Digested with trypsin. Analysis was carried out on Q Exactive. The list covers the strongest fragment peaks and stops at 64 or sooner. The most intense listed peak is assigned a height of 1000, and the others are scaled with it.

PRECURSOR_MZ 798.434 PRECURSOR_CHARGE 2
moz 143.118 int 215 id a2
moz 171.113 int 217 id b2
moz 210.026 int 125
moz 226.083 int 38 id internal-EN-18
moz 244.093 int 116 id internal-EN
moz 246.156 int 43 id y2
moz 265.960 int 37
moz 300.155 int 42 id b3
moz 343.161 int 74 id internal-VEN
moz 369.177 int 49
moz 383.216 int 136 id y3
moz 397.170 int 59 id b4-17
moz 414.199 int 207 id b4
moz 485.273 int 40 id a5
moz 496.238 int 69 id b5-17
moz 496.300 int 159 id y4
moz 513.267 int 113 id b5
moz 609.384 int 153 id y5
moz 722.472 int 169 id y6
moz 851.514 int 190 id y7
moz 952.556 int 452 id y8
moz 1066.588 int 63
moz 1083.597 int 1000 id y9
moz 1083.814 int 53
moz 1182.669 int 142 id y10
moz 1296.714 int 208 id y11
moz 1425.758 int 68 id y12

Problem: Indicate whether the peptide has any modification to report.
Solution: Nope.

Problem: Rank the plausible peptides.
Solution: AVENVMTELLLHAR (99%)